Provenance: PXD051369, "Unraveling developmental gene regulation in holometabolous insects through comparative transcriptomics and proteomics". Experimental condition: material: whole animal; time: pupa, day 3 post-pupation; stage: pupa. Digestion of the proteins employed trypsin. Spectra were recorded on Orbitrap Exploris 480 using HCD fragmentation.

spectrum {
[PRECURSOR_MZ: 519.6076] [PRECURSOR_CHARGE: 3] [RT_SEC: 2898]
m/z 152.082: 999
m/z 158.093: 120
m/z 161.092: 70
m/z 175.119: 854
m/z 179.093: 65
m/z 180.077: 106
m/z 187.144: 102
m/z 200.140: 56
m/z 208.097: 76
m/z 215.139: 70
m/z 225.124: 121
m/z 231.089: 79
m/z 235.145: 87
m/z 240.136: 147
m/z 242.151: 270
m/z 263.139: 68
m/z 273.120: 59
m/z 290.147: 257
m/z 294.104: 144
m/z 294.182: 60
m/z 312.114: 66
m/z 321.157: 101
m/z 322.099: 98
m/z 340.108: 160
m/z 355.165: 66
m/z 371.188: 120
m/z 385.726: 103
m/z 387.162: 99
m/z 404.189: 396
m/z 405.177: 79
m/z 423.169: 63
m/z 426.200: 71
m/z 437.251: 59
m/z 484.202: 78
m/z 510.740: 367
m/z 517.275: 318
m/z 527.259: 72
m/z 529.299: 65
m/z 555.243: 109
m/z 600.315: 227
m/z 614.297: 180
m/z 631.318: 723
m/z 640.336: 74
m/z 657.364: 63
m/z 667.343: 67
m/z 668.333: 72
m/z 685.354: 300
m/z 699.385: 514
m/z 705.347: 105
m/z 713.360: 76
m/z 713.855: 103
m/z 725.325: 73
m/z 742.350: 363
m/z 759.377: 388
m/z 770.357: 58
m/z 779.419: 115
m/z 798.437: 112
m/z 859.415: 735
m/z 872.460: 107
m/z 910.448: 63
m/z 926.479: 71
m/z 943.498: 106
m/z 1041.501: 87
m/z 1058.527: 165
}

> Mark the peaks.
158.093 y1-NH3 | 175.119 y1 | 225.124 b2-NH3 | 242.151 b2 | 273.120 y2-NH3 | 290.147 y2 | 387.162 y3-NH3 | 404.189 y3 | 517.275 y4 | 631.318 y5 | 667.343 b6-H2O | 668.333 b6-NH3 | 685.354 b6 | 713.360 y12-H2O²⁺ | 713.855 y12-NH3²⁺ | 742.350 y6-NH3 | 759.377 y6 | 798.437 b7 | 872.460 y7 | 943.498 y8 | 1041.501 y9-NH3 | 1058.527 y9

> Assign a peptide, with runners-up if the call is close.
LQEKDALQNLNDR
Confidence: confident

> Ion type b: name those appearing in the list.
b2, b6 and b7.

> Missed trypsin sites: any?
missed=1; after K4.

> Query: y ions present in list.
y1, y2, y3, y4, y5, y6, y7, y8 and y9.